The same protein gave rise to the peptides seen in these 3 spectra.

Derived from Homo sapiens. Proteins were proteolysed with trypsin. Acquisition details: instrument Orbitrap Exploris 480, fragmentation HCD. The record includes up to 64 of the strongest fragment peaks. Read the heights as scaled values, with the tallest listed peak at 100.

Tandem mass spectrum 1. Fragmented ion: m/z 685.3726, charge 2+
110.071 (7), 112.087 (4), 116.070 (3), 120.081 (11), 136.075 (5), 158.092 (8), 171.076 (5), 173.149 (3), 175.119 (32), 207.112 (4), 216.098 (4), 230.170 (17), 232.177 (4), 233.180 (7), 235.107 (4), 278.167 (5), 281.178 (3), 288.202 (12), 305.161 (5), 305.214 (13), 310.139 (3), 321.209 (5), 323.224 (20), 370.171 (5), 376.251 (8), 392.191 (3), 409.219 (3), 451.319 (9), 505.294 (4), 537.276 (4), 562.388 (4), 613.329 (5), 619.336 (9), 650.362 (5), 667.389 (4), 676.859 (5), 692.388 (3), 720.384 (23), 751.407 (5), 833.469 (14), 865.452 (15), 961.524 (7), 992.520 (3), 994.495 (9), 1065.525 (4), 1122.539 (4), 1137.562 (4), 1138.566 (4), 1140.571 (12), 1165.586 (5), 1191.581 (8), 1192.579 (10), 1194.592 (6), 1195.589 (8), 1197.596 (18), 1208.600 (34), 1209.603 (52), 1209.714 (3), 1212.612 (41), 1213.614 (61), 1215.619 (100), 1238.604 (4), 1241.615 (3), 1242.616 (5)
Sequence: [+304.2071]-AENTLQSFR - secure
Fragment annotation: Imm-R-17 = 112.09 | Imm-F = 120.08 | y1-17 = 158.09 | y1 = 175.12 | y2-17 = 305.16 | tag ion = 305.21 | b1 = 376.25 | y3-17 = 392.19 | y3 = 409.22 | b2 = 505.29 | y4 = 537.28 | b3 = 619.34 | y5 = 650.36 | precursor-17^2 = 676.86 | a4 = 692.39 | b4 = 720.38 | y6 = 751.41 | b5 = 833.47 | y7 = 865.45 | b6 = 961.52 | y8 = 994.50

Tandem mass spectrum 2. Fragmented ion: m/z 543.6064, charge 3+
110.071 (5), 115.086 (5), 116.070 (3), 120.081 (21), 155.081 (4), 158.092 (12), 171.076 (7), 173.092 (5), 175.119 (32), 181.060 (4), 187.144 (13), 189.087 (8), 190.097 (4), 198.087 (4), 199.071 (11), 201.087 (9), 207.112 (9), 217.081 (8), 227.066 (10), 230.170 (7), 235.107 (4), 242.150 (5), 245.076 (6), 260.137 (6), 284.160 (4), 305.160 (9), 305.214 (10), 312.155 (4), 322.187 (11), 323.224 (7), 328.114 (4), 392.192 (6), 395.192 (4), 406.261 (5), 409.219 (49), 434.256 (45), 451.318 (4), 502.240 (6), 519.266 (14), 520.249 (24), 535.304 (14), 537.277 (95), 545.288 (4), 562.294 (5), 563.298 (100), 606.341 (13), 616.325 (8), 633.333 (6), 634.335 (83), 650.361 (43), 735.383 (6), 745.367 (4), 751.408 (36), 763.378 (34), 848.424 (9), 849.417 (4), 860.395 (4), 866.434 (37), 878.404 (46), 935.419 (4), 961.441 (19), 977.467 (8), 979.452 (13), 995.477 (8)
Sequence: [+304.2071]-EEAEN[+0.9840]TLQSFR - secure
Fragment annotation: Imm-F = 120.08 | y1-17 = 158.09 | int(EA-28) = 173.09 | y1 = 175.12 | int(N[+0.9840]T-28) = 189.09 | int(N[+0.9840]T-18) = 199.07 | int(EA) = 201.09 | int(SF-28) = 207.11 | int(N[+0.9840]T) = 217.08 | int(EN[+0.9840]-18) = 227.07 | int(SF) = 235.11 | int(LQ) = 242.15 | int(EN[+0.9840]) = 245.08 | y4-18^2 = 260.14 | y2-17 = 305.16 | tag ion = 305.21 | y2 = 322.19 | y3-17 = 392.19 | a1 = 406.26 | y3 = 409.22 | b1 = 434.26 | y4-18 = 519.27 | y4-17 = 520.25 | a2 = 535.30 | y4 = 537.28 | b2-18 = 545.29 | b2 = 563.30 | a3 = 606.34 | b3-18 = 616.33 | y5-17 = 633.33 | b3 = 634.34 | y5 = 650.36 | a4 = 735.38 | b4-18 = 745.37 | y6 = 751.41 | b4 = 763.38 | y7-18 = 848.42 | b5-18 = 860.40 | y7 = 866.43 | b5 = 878.40 | b6-18 = 961.44 | y8-18 = 977.47 | b6 = 979.45 | y8 = 995.48

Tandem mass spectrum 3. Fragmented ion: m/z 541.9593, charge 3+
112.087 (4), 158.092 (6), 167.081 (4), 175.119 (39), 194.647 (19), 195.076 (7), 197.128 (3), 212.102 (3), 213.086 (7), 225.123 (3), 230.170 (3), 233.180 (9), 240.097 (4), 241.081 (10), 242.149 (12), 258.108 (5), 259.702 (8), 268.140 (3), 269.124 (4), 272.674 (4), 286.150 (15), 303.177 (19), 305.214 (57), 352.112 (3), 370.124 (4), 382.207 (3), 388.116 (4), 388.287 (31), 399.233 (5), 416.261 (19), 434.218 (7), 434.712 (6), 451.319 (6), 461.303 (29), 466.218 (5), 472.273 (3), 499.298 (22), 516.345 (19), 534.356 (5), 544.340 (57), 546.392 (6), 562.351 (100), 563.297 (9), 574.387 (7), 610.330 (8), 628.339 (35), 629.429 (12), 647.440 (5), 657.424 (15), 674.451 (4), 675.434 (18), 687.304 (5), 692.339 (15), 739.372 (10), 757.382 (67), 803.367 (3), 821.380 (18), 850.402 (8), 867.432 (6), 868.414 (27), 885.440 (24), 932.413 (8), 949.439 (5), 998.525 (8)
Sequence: EK[+304.2071]LQEEM[+15.9949]LQR - secure
Fragment annotation: Imm-R-17 = 112.09 | y1-17 = 158.09 | y1 = 175.12 | int(QE-18) = 240.10 | int(LQ) = 242.15 | int(QE) = 258.11 | b2-18^2 = 272.67 | y2-17 = 286.15 | y2 = 303.18 | tag ion = 305.21 | y3-17 = 399.23 | y3 = 416.26 | y7-18^2 = 466.22 | y4-64 = 499.30 | a2 = 534.36 | b2-18 = 544.34 | int(K[+304.2071]L) = 546.39 | b2 = 562.35 | y4 = 563.30 | y5-64 = 628.34 | a3 = 647.44 | b3-18 = 657.42 | int(K[+304.2071]LQ) = 674.45 | b3 = 675.43 | y5 = 692.34 | y6-64 = 757.38 | y6-18 = 803.37 | y6 = 821.38 | y7-64 = 885.44 | y7-17 = 932.41 | y7 = 949.44 | y8-64 = 998.53

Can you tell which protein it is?
Vimentin (VIM, P08670).

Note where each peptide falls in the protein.
EKLQEEMLQR (187-196), EEAENTLQSFR (197-207), AENTLQSFR (199-207).

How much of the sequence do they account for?
Coverage = 21/466 residues = 5%.